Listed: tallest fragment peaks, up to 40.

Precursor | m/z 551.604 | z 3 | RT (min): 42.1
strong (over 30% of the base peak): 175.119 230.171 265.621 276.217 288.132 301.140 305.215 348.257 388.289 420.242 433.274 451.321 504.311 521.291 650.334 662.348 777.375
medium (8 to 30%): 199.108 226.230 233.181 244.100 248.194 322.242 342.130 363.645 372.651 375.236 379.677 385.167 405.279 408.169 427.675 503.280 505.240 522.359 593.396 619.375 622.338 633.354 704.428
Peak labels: 305.215: whole tag; 650.334: b3; 175.119: y1; 420.242: b1; 662.348: y6; 777.375: y7; 521.291: b2; 622.338: a3; 342.130: int PED; 503.280: b2-H2O; 375.236: y3
Top hit: (tmtpro)-DTEPEDSAETVR, probability 0.99
Mods: a TMTpro tag on the N-terminus | Elemental formula: C61[13C]7H110N16[15N]2O29 | Explained intensity: 34% | Backbone bonds with an ion: 7 of 11 | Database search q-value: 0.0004 | Species: Rattus norvegicus | Measured neutral mass: 1651.790 Da | Residues whose order the peaks leave open: P4-E5, S7-E9, T10-V11

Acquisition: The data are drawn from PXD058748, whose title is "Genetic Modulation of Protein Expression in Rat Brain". The sample under study is from Rattus norvegicus. Recorded for this sample: material: whole brain. Enzyme: trypsin. Which instrument and fragmentation? Orbitrap Fusion and HCD.